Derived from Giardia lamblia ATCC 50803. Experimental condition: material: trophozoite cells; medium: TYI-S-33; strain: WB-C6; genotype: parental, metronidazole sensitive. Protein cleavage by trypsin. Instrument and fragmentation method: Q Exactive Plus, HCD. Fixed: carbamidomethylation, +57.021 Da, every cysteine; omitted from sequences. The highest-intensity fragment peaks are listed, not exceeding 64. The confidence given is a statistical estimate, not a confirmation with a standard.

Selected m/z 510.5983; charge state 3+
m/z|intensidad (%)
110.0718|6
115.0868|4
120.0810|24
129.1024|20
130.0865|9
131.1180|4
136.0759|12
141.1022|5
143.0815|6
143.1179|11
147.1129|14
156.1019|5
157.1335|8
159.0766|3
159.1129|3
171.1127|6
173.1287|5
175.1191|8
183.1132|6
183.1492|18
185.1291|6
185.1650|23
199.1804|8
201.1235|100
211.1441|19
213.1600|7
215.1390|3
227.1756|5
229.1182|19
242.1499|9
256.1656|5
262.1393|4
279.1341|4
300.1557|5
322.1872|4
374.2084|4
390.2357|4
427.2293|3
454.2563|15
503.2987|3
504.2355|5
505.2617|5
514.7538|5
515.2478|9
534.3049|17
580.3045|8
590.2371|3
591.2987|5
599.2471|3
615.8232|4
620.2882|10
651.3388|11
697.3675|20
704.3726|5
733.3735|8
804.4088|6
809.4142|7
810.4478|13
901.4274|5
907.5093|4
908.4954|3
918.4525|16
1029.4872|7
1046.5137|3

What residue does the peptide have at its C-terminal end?
Lysine [K].

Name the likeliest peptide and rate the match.
DIAALQNAIDDKDK (firm, 99%)

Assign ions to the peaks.
147.11 y(1), 262.14 y(2), 390.24 y(3), 505.26 y(4), 620.29 y(5), 733.37 y(6), 804.41 y(7), 918.45 y(8), 1046.51 y(9), 580.30 y(10)++, 615.82 y(11)++, 651.34 y(12)++, 229.12 b(2), 300.16 b(3), 129.10 y(1)-H2O, 130.09 y(1)-NH3, 901.43 y(8)-NH3, 1029.49 y(9)-NH3, 514.75 y(9)-H2O++, 515.25 y(9)-NH3++, 201.12 a(2), 115.09 int AA-CO, 143.08 int AA, 157.13 int IA-CO, 185.13 int IA, 242.15 int LQ, 256.17 int IAA, 427.23 int ALQN

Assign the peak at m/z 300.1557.
The peak at m/z 300.1557 comes from b(3), that is, the first 3 residues (DIA), charge 1+.

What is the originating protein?
Coiled-coil protein (GL50803_00113677, A0A644F1V6, Giardia intestinalis), residues 523 to 536.

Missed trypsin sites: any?
Count: 1. Location: after K12.

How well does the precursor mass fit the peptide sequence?
m/z calculated: 510.5984. Resulting error: -0.2 ppm.